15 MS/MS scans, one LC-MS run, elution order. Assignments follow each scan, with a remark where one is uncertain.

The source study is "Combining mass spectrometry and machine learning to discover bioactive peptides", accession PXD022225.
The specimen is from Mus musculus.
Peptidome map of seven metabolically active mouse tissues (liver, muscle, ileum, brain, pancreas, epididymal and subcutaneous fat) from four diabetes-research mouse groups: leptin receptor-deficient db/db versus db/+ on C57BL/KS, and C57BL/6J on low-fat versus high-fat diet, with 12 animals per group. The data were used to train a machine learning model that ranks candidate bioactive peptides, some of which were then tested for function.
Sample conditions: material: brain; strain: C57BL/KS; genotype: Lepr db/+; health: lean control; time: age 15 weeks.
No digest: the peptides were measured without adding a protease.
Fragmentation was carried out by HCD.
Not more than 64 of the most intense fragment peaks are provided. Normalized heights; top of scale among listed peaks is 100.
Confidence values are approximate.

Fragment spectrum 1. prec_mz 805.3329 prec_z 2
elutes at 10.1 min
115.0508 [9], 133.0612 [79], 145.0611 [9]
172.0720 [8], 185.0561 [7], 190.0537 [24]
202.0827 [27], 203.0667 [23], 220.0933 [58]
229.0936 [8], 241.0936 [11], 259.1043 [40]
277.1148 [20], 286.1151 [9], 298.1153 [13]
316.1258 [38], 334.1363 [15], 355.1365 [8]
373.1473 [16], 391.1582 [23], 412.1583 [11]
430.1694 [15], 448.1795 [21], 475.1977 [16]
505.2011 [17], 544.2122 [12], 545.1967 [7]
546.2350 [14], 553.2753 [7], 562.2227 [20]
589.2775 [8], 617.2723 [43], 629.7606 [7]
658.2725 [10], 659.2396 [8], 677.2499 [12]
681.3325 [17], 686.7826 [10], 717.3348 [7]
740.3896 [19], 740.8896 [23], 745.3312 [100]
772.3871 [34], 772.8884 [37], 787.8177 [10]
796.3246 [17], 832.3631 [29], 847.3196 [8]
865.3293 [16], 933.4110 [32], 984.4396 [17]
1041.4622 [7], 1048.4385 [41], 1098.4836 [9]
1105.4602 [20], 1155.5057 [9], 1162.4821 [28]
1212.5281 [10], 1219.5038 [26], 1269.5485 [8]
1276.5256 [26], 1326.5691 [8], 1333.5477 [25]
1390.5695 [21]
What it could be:
  [+42.0106]-M[+15.9949]ERAAQSTDGGGGGGSN (99%)
Modified residues: acetylation on the N-terminus and oxidation on M1 | Mass error: +4.9 ppm | Bonds covered: 15 of 16 | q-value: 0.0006 | Protein match: Oxysterol-binding protein-related protein 10 (Osbpl10, S4R1M9) | Protein positions: 1-17
What each peak is: 115.0508: y1-H2O, 133.0612: y1, 145.0611: internal GS, 172.0720: internal GGG, 190.0537: b1, 202.0827: y2-H2O, 203.0667: y2-NH3, 220.0933: y2, 229.0936: internal GGGG, 259.1043: y3-H2O, 277.1148: y3, 316.1258: y4-H2O, 334.1363: y4, 373.1473: y5-H2O, 391.1582: y5, 430.1694: y6-H2O, 448.1795: y6, 475.1977: b3, 505.2011: y7, 544.2122: y8-H2O, 545.1967: y8-NH3, 546.2350: b4, 553.2753: b5-CH4SO, 562.2227: y8, 589.2775: a5, 617.2723: b5, 629.7606: b13-H2O²⁺, 658.2725: b14-H2O²⁺, 659.2396: y9-H2O, 677.2499: y9, 681.3325: b6-CH4SO, 686.7826: b15-H2O²⁺, 717.3348: a6, 745.3312: b6, 796.3246: prec-H2O²⁺, 832.3631: b7, 847.3196: y11-H2O, 865.3293: y11, 933.4110: b8, 984.4396: b9-CH4SO, 1041.4622: b10-CH4SO, 1048.4385: b9, 1098.4836: b11-CH4SO, 1105.4602: b10, 1155.5057: b12-CH4SO, 1162.4821: b11, 1212.5281: b13-CH4SO, 1219.5038: b12, 1269.5485: b14-CH4SO, 1276.5256: b13, 1326.5691: b15-CH4SO, 1333.5477: b14, 1390.5695: b15

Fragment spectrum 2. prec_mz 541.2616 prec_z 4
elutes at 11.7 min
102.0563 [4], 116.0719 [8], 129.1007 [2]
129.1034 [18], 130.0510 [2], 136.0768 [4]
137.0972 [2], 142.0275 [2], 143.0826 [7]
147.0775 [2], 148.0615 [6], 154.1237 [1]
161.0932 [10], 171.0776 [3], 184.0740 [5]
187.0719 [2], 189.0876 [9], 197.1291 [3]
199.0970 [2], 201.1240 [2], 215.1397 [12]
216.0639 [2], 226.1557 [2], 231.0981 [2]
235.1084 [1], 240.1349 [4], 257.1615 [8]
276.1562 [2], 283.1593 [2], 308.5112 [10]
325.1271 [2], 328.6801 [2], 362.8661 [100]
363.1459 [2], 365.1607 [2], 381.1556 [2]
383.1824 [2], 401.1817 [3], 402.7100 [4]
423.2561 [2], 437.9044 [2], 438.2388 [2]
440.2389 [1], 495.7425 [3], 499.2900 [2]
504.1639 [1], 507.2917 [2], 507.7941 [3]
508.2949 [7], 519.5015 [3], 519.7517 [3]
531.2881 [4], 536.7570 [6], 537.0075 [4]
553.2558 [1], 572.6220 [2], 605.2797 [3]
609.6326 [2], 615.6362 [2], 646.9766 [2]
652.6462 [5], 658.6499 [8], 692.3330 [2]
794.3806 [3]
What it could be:
  STEEKPKDAADGEAKAEEKE (99%)
Modified residues: none | Mass error: +6.9 ppm | Bonds covered: 11 of 19 | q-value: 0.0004 | Protein match: Brain acid soluble protein 1 (Basp1, Q91XV3) | Protein positions: 54-73
What each peak is: 102.0563: Imm-E, 130.0510: y1-H2O, 148.0615: y1, 161.0932: a2, 171.0776: b2-H2O, 189.0876: b2, 276.1562: y2, 402.7100: y7²⁺, 495.7425: y9²⁺, 519.5015: y19⁴⁺, 519.7517: y19⁴⁺ M+1, 536.7570: prec-H2O⁴⁺, 537.0075: prec-NH3⁴⁺, 553.2558: y10²⁺, 572.6220: y16³⁺, 605.2797: y5, 615.6362: y17³⁺, 658.6499: y18³⁺, 692.3330: y19³⁺, 794.3806: y15²⁺

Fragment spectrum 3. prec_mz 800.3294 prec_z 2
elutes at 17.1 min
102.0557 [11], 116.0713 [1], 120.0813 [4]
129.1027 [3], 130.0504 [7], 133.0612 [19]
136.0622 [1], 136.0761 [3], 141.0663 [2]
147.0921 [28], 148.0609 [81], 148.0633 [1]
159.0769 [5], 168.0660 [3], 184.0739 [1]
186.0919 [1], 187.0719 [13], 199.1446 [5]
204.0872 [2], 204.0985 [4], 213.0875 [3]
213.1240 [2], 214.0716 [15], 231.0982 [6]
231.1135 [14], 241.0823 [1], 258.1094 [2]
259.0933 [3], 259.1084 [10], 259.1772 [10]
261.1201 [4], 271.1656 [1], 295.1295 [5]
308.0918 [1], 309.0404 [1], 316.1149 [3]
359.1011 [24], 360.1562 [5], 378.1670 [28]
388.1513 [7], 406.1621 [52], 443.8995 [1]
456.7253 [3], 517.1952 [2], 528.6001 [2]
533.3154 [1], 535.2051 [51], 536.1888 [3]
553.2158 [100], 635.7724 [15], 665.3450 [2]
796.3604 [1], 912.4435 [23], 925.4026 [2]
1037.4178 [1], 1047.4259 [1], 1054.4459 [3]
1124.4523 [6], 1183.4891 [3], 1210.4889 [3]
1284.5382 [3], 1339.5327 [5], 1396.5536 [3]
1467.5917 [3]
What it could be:
  GEETEEERSYEGAN (99%)
Modified residues: none | Mass error: +6.9 ppm | Bonds covered: 11 of 13 | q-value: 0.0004 | Protein match: Secretogranin-1 (Chgb, P16014) | Protein positions: 400-413
What each peak is: 102.0557: Imm-E, 133.0612: y1, 136.0761: Imm-Y, 159.0769: a2, 187.0719: b2, 204.0985: y2, 258.1094: internal EGA, 261.1201: y3, 316.1149: b3, 796.3604: y7, 925.4026: y8, 1037.4178: y9-NH3, 1047.4259: b9, 1054.4459: y9, 1183.4891: y10, 1210.4889: b10, 1284.5382: y11, 1339.5327: b11, 1396.5536: b12, 1467.5917: b13

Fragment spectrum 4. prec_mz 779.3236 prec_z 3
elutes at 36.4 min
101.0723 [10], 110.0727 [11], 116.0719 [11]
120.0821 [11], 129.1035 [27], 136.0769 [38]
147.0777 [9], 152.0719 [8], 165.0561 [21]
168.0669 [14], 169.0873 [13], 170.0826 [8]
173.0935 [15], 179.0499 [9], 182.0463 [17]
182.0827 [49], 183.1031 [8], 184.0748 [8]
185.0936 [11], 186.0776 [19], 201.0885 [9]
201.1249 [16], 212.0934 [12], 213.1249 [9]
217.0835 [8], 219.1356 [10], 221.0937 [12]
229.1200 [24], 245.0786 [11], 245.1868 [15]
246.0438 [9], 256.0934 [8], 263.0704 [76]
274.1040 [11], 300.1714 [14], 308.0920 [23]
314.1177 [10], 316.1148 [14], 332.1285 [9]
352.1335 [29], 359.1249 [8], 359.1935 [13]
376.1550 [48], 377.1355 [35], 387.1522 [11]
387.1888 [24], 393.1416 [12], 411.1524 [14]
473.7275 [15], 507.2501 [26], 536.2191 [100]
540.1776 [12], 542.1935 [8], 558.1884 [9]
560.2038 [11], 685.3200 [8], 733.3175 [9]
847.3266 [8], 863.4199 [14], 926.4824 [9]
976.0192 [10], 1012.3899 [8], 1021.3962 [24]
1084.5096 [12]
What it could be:
  EMARDEDGGQDGDQVGHEDLY (90%)
Modified residues: none | Mass error: +8.3 ppm | Bonds covered: 5 of 20 | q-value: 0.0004 | Protein match: Proenkephalin-B (Pdyn, O35417) | Protein positions: 179-199
What each peak is: 101.0723: Imm-Q, 110.0727: Imm-H, 136.0769: Imm-Y, 182.0827: y1, 314.1177: b3-H2O, 332.1285: b3, 733.3175: y6, 847.3266: b7, 1012.3899: b19-H2O²⁺, 1021.3962: b19²⁺

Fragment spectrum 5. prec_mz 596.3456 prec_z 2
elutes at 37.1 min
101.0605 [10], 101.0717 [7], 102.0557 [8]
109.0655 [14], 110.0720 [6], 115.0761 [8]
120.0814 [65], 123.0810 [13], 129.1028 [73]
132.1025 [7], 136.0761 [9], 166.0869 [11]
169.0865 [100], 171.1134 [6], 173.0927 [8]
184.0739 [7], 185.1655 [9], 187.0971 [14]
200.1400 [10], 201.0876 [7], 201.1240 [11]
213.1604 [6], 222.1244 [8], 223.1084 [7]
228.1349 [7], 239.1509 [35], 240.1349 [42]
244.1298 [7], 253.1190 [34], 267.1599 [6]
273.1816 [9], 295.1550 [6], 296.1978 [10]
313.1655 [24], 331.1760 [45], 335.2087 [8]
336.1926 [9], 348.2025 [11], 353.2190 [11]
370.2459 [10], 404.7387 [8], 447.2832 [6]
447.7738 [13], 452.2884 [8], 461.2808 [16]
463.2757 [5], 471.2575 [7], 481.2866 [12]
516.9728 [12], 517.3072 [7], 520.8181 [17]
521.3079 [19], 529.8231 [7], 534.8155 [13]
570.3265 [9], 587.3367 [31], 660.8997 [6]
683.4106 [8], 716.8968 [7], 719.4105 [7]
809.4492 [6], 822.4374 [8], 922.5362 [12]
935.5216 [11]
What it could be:
  QKLVDKNIFS (90%)
Modified residues: none | Mass error: +9.0 ppm | Bonds covered: 3 of 9 | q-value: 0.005
What each peak is: 101.0717: a1, 120.0814: Imm-F, 239.1509: b2-H2O, 240.1349: b2-NH3, 253.1190: y2, 348.2025: b6-NH3²⁺, 353.2190: b3-NH3, 370.2459: b3, 404.7387: b7-H2O²⁺, 452.2884: b4-NH3, 461.2808: b8-H2O²⁺, 471.2575: internal DKNI, 534.8155: b9-H2O²⁺, 587.3367: prec-H2O²⁺, 809.4492: b7-NH3, 822.4374: y7, 922.5362: b8-NH3, 935.5216: y8

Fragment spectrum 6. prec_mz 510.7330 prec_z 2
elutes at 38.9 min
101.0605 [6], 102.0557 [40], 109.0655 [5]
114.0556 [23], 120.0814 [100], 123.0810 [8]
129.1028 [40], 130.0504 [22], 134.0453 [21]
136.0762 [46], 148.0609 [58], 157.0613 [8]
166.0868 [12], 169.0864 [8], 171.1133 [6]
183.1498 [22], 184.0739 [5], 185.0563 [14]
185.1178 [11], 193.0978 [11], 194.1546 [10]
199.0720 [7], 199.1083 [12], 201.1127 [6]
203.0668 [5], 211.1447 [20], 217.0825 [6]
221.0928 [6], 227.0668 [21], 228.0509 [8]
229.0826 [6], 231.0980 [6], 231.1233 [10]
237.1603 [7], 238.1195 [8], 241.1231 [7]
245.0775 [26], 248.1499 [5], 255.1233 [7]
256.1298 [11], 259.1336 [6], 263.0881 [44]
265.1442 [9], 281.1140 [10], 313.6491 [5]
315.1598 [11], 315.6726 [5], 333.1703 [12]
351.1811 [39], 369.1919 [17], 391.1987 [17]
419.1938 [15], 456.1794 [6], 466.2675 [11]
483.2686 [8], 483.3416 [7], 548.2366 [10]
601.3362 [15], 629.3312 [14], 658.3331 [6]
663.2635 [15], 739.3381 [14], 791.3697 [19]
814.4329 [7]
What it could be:
  PLPTGYEDE (99%)
Modified residues: none | Mass error: +6.6 ppm | Bonds covered: 5 of 8 | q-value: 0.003 | Protein match: Cytochrome c oxidase subunit 6A1, mitochondrial (Cox6a1, P43024) | Protein positions: 103-111
What each peak is: 102.0557: Imm-E, 130.0504: y1-H2O, 136.0762: Imm-Y, 148.0609: y1, 183.1498: a2, 211.1447: b2, 238.1195: internal PTG-H2O, 245.0775: y2-H2O, 256.1298: internal PTG, 263.0881: y2, 419.1938: internal PTGY, 466.2675: b5, 548.2366: internal PTGYE, 601.3362: a6, 629.3312: b6, 663.2635: internal PTGYED

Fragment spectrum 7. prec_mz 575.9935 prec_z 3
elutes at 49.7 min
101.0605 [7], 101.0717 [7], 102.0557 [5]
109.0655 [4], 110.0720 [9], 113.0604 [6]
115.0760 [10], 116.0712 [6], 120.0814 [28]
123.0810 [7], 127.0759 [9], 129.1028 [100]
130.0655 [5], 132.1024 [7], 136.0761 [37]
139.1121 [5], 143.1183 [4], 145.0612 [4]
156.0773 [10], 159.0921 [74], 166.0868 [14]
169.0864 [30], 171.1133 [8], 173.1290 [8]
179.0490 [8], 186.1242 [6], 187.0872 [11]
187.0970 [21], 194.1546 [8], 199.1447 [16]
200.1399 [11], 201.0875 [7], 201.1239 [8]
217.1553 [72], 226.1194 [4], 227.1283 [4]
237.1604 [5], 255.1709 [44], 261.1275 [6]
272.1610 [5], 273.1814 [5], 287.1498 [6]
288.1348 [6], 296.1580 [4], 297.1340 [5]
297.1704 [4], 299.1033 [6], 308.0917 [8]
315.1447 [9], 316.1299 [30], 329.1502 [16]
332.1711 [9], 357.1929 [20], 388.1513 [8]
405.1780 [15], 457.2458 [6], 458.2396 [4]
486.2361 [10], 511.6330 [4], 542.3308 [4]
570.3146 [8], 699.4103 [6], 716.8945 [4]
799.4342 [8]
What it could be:
  KSLAAATGKQELAKYF (90%)
Modified residues: none | Mass error: +7.3 ppm | Bonds covered: 5 of 15 | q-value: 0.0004 | Protein match: Somatostatin (Sst, P60041) | Protein positions: 37-52
What each peak is: 101.0717: Imm-Q, 102.0557: Imm-E, 120.0814: Imm-F, 136.0761: Imm-Y, 166.0868: y1, 329.1502: y2, 457.2458: y3, 542.3308: b6, 570.3146: prec-NH3³⁺, 699.4103: b14²⁺, 799.4342: y15²⁺

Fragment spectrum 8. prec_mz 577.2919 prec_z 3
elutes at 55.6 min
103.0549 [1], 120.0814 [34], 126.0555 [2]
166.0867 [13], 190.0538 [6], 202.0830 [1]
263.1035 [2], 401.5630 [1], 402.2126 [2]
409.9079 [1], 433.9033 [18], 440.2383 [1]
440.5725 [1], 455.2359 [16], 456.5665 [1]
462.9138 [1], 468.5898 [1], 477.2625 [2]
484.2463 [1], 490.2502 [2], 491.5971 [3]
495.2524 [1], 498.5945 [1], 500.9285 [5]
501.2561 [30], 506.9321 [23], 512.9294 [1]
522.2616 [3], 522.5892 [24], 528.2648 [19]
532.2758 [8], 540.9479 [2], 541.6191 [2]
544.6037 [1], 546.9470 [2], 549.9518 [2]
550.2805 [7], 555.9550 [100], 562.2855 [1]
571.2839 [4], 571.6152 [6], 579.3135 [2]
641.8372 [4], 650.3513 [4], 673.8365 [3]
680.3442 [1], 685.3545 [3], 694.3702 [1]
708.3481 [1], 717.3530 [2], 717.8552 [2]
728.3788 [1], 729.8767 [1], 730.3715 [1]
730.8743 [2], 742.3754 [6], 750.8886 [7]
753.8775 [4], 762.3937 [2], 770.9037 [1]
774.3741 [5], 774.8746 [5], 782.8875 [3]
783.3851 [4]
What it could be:
  [+42.0106]-M[+15.9949]NYLRRRLSDSNF (60%)
What each peak is: 120.0814: Imm-F, 166.0867: y1, 190.0538: b1, 263.1035: y2-NH3, 555.9550: prec-CH4SO³⁺, 571.2839: prec-H2O³⁺, 571.6152: prec-NH3³⁺, 673.8365: b10-NH3²⁺, 717.3530: b11-NH3²⁺, 717.8552: b11-NH3²⁺ M+1, 762.3937: y12-NH3²⁺, 770.9037: y12²⁺, 774.3741: b12-NH3²⁺, 774.8746: b12-NH3²⁺ M+1, 782.8875: b12²⁺, 783.3851: b12²⁺ M+1

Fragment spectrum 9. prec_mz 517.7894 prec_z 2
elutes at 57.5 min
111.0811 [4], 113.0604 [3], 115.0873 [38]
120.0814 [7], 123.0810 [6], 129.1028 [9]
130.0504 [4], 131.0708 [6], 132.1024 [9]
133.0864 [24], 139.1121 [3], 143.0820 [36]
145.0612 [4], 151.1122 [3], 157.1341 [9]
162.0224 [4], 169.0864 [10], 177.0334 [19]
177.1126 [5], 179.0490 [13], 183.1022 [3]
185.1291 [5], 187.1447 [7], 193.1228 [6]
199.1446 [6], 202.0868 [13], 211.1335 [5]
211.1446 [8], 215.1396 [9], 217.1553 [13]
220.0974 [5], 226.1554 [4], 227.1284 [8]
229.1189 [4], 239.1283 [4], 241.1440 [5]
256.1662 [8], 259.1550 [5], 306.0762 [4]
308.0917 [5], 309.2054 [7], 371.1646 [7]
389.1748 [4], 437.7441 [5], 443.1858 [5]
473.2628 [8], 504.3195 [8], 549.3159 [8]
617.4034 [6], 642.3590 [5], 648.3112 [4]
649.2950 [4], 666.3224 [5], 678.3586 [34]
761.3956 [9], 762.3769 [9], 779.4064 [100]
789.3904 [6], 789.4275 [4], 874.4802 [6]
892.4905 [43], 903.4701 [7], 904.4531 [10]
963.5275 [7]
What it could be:
  AALTERFNL (99%)
Modified residues: none | Mass error: +8.3 ppm | Bonds covered: 8 of 8 | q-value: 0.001 | Protein match: Fibroblast growth factor 1 (Fgf1, P61148) | Protein positions: 10-18
What each peak is: 115.0873: a2, 120.0814: Imm-F, 132.1024: y1, 143.0820: b2, 157.1341: internal AL-CO, 185.1291: internal AL, 187.1447: internal LT-CO, 215.1396: internal LT, 229.1189: y2-NH3, 256.1662: b3, 437.7441: y7-H2O²⁺, 473.2628: y8-H2O²⁺, 549.3159: y4, 642.3590: b6, 678.3586: y5, 761.3956: y6-H2O, 762.3769: y6-NH3, 779.4064: y6, 789.4275: b7, 874.4802: y7-H2O, 892.4905: y7, 903.4701: b8, 963.5275: y8

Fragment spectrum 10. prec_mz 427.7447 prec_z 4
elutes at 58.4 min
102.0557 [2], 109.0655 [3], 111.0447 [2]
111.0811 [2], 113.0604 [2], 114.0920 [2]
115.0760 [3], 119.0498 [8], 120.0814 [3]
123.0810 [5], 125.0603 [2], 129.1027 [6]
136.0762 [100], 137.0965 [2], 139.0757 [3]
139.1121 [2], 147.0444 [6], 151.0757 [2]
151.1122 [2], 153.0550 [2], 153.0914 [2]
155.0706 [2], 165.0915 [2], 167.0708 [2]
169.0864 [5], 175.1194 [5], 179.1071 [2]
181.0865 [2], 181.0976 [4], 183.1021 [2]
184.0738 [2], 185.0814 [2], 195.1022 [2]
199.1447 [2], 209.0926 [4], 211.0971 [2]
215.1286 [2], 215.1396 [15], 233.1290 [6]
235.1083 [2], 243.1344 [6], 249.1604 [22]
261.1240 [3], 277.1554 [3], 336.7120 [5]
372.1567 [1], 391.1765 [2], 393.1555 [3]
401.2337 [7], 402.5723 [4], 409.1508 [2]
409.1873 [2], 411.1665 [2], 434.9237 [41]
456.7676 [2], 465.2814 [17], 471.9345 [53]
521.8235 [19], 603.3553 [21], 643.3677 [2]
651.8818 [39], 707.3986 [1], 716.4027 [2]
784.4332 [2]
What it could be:
  YLEPYLKEVIRER (99%)
Modified residues: none | Mass error: +8.3 ppm | Bonds covered: 8 of 12 | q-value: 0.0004 | Protein match: Cytochrome b-c1 complex subunit 7 (Uqcrb, Q9D855) | Protein positions: 90-102
What each peak is: 102.0557: Imm-E, 136.0762: Imm-Y, 175.1194: y1, 215.1396: internal LE-CO, 233.1290: internal PY-CO, 243.1344: internal LE, 249.1604: a2, 261.1240: internal PY, 277.1554: b2, 336.7120: y5²⁺, 401.2337: y6²⁺, 402.5723: y9³⁺, 434.9237: y10³⁺, 456.7676: y7-NH3²⁺, 465.2814: y7²⁺, 521.8235: y8²⁺, 603.3553: y9²⁺, 643.3677: y10-NH3²⁺, 651.8818: y10²⁺, 707.3986: y11-H2O²⁺, 716.4027: y11²⁺, 784.4332: y6-NH3

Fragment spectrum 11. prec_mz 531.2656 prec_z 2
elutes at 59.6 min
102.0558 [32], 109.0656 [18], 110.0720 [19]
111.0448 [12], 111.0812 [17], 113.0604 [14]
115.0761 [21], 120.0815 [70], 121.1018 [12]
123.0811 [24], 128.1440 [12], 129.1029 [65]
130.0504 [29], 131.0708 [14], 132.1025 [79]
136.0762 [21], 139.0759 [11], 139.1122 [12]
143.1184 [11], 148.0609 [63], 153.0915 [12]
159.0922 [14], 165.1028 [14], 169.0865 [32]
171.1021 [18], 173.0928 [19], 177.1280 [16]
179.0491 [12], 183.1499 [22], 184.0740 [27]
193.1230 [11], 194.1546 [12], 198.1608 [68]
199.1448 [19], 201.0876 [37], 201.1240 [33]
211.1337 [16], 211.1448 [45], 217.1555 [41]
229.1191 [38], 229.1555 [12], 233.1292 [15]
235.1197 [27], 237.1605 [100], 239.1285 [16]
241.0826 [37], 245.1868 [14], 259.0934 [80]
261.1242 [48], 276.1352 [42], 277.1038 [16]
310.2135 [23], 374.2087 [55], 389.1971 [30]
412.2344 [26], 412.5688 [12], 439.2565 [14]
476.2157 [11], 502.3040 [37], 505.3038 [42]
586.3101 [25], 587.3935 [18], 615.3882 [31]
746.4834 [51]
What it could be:
  AEFQPLVEE (98%)
Modified residues: none | Mass error: +8.4 ppm | Bonds covered: 4 of 8 | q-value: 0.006 | Protein match: Albumin (Alb, P07724) | Protein positions: 399-407
What each peak is: 102.0558: Imm-E, 120.0815: Imm-F, 130.0504: y1-H2O, 148.0609: y1, 173.0928: a2, 201.0876: b2, 259.0934: y2-H2O, 277.1038: y2, 476.2157: b4, 586.3101: y5

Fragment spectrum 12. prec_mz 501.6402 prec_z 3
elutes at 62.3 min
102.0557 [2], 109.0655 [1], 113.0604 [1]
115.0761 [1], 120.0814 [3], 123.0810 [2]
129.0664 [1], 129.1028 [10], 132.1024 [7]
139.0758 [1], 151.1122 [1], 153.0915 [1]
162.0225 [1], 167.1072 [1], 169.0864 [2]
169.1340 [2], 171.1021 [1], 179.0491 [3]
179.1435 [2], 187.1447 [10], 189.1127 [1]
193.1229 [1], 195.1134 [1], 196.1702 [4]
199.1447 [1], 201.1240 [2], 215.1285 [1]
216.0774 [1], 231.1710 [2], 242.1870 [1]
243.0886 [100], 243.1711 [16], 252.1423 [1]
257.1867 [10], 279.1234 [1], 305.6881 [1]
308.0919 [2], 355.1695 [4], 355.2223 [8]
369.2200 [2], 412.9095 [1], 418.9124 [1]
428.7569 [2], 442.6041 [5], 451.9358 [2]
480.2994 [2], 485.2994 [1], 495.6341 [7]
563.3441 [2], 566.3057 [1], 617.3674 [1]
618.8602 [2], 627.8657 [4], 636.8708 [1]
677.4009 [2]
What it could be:
  EEKRLVFLKEVL (60%)
What each peak is: 102.0557: a1, 120.0814: Imm-F, 132.1024: y1, 231.1710: y2, 369.2200: b6-H2O²⁺, 495.6341: prec-H2O³⁺, 563.3441: b9-H2O²⁺, 627.8657: b10-H2O²⁺, 636.8708: b10²⁺, 677.4009: b11-H2O²⁺

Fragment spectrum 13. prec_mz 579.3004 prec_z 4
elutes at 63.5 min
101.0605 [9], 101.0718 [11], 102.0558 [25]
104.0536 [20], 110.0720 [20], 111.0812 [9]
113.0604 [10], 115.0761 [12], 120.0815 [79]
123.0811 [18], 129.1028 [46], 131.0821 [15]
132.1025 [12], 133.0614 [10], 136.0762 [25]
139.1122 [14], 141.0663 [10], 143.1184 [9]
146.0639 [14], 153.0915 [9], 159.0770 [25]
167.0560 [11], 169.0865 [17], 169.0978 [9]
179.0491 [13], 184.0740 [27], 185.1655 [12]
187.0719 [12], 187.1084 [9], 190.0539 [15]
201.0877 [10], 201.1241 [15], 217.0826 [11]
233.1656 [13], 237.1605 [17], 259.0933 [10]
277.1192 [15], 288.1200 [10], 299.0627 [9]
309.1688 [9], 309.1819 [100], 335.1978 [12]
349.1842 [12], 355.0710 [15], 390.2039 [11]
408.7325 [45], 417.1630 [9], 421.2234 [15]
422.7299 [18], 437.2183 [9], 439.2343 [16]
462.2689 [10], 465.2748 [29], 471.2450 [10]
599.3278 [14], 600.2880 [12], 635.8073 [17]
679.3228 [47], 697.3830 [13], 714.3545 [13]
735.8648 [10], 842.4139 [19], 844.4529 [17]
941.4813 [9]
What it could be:
  [+42.0106]-MKRAPAFLSAEEVQDHLRSS (99%)
Modified residues: acetylation on the N-terminus | Mass error: +8.2 ppm | Bonds covered: 11 of 19 | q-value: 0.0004 | Protein match: Ketimine reductase mu-crystallin (Crym, O54983) | Protein positions: 1-20
What each peak is: 101.0718: Imm-Q, 102.0558: Imm-E, 104.0536: Imm-M, 110.0720: Imm-H, 120.0815: Imm-F, 146.0639: a1, 288.1200: internal SAE, 349.1842: y3, 417.1630: internal SAEE, 422.7299: b7²⁺, 462.2689: y4, 471.2450: y8²⁺, 599.3278: y5, 600.2880: y10²⁺, 635.8073: y11²⁺, 679.3228: y12²⁺, 697.3830: b6, 714.3545: y6, 735.8648: y13²⁺, 842.4139: y7, 844.4529: b7, 941.4813: y8

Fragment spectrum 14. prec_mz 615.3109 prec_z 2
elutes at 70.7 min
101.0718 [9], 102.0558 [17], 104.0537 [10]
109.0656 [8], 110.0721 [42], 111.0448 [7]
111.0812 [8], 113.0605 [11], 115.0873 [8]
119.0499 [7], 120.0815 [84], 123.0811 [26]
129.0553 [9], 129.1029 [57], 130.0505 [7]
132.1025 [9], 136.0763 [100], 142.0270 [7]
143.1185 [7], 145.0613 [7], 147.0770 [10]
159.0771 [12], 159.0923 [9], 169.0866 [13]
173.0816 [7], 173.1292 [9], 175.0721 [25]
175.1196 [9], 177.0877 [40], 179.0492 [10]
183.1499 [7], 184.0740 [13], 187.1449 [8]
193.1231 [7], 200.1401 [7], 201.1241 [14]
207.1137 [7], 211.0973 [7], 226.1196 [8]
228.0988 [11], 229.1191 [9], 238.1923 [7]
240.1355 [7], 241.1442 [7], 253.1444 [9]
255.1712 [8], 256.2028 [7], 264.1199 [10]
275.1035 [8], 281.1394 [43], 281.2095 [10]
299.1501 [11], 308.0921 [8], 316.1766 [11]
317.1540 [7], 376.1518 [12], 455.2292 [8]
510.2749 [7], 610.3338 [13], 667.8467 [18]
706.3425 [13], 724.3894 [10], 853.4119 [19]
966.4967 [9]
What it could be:
  KETAFEFLSSA (90%)
Modified residues: none | Mass error: +7.9 ppm | Bonds covered: 4 of 10 | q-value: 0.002 | Protein match: Malate dehydrogenase, cytoplasmic (Mdh1, P14152) | Protein positions: 324-334
What each peak is: 102.0558: Imm-E, 120.0815: Imm-F, 159.0771: y2-H2O, 177.0877: y2, 240.1355: b2-H2O, 264.1199: y3, 706.3425: b6, 853.4119: b7, 966.4967: b8

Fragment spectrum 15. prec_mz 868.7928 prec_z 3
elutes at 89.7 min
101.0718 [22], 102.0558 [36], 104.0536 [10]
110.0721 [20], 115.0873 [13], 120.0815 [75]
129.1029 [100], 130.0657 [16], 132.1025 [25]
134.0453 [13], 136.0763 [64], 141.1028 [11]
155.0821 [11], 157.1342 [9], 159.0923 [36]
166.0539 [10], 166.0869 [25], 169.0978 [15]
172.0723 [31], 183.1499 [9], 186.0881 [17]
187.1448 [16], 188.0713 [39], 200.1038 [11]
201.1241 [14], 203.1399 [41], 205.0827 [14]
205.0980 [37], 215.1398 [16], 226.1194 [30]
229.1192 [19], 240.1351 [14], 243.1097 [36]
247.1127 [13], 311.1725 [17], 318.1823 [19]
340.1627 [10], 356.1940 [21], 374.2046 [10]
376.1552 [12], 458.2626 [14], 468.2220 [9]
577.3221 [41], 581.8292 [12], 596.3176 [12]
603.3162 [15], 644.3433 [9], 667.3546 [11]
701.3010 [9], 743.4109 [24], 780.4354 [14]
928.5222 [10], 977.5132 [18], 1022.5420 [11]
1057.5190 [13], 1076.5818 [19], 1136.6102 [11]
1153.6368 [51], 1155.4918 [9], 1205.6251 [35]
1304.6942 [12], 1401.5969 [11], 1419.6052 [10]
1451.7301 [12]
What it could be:
  KTIDWVSFVEVM[+15.9949]PQNQKAIGNAL (99%)
Modified residues: oxidation on M12 | Mass error: +5.7 ppm | Bonds covered: 12 of 22 | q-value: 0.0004 | Protein match: ATP synthase peripheral stalk subunit d, mitochondrial (Atp5pd, Q9DCX2) | Protein positions: 9-31
What each peak is: 101.0718: Imm-Q, 102.0558: Imm-E, 104.0536: Imm-M, 120.0815: Imm-F, 132.1025: y1, 159.0923: Imm-W, 203.1399: y2, 243.1097: internal GNA, 340.1627: internal PQN, 356.1940: y4-H2O, 374.2046: y4, 376.1552: internal EVM[+15.9949], 458.2626: b4, 468.2220: internal PQNQ, 577.3221: y11²⁺, 596.3176: internal PQNQK, 603.3162: b10²⁺, 644.3433: b5, 667.3546: internal PQNQKA, 743.4109: b6, 928.5222: y9, 977.5132: b8, 1076.5818: b9, 1136.6102: y11-NH3, 1153.6368: y11, 1205.6251: b10, 1304.6942: b11, 1451.7301: b12